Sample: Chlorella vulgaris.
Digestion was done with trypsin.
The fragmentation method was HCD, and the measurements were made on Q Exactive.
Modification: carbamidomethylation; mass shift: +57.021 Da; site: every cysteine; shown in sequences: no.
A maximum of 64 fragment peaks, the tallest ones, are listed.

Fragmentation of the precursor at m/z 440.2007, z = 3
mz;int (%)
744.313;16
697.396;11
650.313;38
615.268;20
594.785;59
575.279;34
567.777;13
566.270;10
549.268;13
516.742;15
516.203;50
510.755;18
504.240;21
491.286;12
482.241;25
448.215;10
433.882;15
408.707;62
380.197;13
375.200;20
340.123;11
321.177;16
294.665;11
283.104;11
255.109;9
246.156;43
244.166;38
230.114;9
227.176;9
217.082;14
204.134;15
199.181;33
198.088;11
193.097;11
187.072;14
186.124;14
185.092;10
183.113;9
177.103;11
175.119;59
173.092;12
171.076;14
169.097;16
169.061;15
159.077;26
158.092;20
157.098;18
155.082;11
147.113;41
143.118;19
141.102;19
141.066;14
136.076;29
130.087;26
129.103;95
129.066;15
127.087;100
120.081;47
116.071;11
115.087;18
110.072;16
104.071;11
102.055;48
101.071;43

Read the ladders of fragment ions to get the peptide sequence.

Precursor (3+) at m/z 440.2007: neutral mass 1317.580 Da.

y series, reading in from the C-terminus, initial value water plus a proton (19.018):
y1 175.119: +156.101 = R
y2 246.156: +71.037 = A
y3 375.200: +129.044 = E
y4 504.240: +129.040 = E
y5 575.279: +71.039 = A
From the end of the y ladder to the whole peptide (MH+): 743.31 = an open gap

Reading from the N-terminal end, the b series starts at a proton (1.007):
b? 516.203: +515.196 = an open gap
b? 615.268: +99.065 = V
b? 744.313: +129.045 = E

That gives <gap 515.196>VEAEEAR; these steps do not settle the rest.

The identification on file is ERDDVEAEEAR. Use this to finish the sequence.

The gap of 515.196 is ERDD, calculated 515.198.
Peptide mass: 1317.580 Da (calculated).

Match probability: 99%
Fragment matches: 102.055 is a1 | 158.092 is y1-NH3 | 175.119 is y1 | 246.156 is y2 | 375.200 is y3 | 504.240 is y4 | 516.203 is b4 | 575.279 is y5 | 615.268 is b5 | 744.313 is b6